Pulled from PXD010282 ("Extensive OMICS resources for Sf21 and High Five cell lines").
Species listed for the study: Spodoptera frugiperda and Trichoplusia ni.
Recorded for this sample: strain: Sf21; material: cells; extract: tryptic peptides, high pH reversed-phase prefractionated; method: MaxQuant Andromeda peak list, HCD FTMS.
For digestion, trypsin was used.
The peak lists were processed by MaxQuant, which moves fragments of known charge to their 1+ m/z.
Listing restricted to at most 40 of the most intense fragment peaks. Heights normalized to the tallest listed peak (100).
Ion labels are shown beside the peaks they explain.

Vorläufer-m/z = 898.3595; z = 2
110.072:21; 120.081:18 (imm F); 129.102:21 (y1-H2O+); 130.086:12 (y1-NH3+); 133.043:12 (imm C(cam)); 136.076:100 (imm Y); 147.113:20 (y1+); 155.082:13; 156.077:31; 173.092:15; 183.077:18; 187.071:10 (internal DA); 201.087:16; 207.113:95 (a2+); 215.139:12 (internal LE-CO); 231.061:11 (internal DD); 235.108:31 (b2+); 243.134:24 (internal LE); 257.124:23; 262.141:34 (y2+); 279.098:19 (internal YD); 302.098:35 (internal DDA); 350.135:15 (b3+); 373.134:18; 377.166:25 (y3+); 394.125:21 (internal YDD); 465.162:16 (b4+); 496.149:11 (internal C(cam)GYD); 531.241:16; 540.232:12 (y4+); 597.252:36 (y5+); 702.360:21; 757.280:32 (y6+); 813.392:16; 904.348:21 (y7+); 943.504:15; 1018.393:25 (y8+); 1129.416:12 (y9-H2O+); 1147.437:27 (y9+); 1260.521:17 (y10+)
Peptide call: AYDDALENFC(cam)GYDDK
Estimated probability: 0.99
Next best: -
PTMs: carbamidomethylation on C10
Formula: C77H106N18O30S
Calculated mass: 1794.7043 Da
Error: +0.1 ppm
Explained intensity: 76%
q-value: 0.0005
Order taken from the database: A1-Y2